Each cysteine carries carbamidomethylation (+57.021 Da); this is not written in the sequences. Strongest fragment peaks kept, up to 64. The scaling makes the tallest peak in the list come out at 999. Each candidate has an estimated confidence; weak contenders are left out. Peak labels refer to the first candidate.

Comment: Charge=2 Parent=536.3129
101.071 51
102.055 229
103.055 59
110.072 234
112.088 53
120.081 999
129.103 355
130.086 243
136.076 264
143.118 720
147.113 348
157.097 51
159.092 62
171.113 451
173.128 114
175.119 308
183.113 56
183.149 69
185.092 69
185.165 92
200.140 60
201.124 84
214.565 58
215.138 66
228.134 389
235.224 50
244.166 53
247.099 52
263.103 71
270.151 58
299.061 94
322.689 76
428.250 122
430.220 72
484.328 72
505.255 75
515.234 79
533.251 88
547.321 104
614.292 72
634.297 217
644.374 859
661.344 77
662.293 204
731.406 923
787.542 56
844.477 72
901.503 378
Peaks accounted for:
175.119: y1
547.321: y5
644.374: y6
322.689: y6^2
731.406: y7
844.477: y8
901.503: y9
171.113: b2
228.134: b3
428.250: b5
143.118: a2
200.140: a3
157.097: internal-SP-CO
173.128: internal-LS-CO
183.113: internal-LS-H2O
185.092: internal-SP
201.124: internal-LS
112.088: Imm-R-NH3
ID: GLGLSPTASLR
Match probability: 99%
Mods: none
Formula: C46H82N14O15
Calculated monoisotopic mass: 1070.6084 Da
Explained intensity: 52%
Backbone bonds with an ion: 6 of 10
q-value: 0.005
Species: Bos taurus
Order not fixed by the main ion series: G1-L2, T7-L10

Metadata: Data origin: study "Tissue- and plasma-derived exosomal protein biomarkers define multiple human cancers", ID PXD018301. Species in the dataset: Homo sapiens and Mus musculus. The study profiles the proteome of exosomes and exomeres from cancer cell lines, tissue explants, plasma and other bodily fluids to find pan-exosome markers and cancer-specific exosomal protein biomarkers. Recorded for this sample: material: exosomes from cell culture supernatant; extract: sequential ultracentrifugation, tryptic digest. Cleaved with trypsin. Fragmented by HCD.